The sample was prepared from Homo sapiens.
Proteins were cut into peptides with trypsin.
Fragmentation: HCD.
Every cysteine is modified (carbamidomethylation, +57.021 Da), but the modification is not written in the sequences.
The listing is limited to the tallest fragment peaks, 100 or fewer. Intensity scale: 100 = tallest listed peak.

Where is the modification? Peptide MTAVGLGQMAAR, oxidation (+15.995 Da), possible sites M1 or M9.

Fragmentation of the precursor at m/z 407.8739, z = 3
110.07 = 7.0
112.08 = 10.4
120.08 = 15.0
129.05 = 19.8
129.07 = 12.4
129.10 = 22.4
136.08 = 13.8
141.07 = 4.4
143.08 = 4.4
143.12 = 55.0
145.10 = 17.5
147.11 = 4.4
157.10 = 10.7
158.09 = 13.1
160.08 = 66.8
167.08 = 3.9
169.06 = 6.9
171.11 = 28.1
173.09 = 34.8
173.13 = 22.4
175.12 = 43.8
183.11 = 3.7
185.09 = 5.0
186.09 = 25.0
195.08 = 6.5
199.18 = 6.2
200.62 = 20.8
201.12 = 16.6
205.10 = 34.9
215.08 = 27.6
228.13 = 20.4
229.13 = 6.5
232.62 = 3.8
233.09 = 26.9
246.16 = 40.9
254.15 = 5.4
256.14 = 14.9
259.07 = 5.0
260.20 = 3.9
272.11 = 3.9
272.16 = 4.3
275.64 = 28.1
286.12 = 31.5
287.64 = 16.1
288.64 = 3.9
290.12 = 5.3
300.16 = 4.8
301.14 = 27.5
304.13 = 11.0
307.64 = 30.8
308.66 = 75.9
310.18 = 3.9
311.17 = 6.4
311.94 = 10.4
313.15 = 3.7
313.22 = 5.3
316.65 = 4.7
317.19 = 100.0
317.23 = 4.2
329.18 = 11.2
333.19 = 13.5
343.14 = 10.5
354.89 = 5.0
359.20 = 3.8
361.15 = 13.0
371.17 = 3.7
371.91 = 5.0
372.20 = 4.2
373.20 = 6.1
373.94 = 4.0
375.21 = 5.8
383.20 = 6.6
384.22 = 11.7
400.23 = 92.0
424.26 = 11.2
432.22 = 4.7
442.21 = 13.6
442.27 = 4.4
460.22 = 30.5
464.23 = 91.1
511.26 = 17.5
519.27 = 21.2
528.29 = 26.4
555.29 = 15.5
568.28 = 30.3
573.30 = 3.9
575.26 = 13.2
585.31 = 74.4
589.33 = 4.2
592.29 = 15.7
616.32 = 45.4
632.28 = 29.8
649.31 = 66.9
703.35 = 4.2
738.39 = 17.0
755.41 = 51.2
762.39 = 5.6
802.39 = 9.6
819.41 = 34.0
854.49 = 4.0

The location is M9: MTAVGLGQM(ox)AAR. The ions y4 at 464.23, y6 at 649.31 and y8 at 819.41 fit M9 and not M1.

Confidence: 99%
Ions assigned: y3 (317.19); y4-64 (400.23); y4 (464.23); y6-64 (585.31); y6 (649.31); y8-64 (755.41); y1 (175.12); y2 (246.16); a2 (205.10); y8 (819.41); b3-18 (286.12); b5 (460.22); y6-17 (632.28); b2-18 (215.08); b2 (233.09); y5-64 (528.29); y4-64^2+ (200.62); AVG internal (228.13); y5 (592.29); b6-18 (555.29); b5-18 (442.21); y5-17 (575.26); y1-17 (158.09); TAVG internal (329.18); b3 (304.13); y8-17 (802.39); y2-17 (229.13); y7 (762.39); TAV-18 internal (254.15); M(ox)AA internal (290.12); y3-17 (300.16); y6-17^2+ (316.65); a5 (432.22); TAV internal (272.16); y9-64 (854.49); b6 (573.30); y4^2+ (232.62)